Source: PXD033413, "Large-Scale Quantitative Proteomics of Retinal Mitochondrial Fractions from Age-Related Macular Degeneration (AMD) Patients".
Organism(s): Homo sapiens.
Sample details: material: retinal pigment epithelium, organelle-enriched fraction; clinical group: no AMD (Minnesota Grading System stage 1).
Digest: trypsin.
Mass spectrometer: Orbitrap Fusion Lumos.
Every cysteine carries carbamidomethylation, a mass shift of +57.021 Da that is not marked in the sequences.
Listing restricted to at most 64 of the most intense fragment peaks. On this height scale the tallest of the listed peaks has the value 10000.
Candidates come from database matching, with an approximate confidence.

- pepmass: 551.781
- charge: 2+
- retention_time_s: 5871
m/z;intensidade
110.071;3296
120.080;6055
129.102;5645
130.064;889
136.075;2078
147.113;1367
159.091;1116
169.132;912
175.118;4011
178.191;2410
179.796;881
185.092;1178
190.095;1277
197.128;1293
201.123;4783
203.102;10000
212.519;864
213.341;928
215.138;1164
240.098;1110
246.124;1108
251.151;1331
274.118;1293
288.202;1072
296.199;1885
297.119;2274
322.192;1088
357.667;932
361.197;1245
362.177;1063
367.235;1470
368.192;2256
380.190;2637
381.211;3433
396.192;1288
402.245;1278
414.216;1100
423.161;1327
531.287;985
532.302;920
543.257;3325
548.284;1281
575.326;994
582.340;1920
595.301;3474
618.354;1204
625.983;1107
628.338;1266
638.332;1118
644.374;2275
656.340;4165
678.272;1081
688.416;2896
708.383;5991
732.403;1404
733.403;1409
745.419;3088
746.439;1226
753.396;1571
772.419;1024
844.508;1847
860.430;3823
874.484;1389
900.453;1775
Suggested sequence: ELHYLPFPS
Chance of being right: 98%
PTMs: none; Chemical formula: C54H75N11O14; Explained intensity: 35%; Bonds covered: 6 of 8; Order not fixed by the main ion series: E1-L2, P8-S9
Peak identities: 110.071 Imm-H; 120.080 Imm-F; 136.075 Imm-Y; 185.092 y2-H2O; 203.102 y2; 215.138 a2; 362.177 b3-H2O; 368.192 b6-H2O++; 380.190 b3; 414.216 int LHY; 543.257 b4; 638.332 b5-H2O; 656.340 b5; 753.396 b6; 860.430 y7; 900.453 b7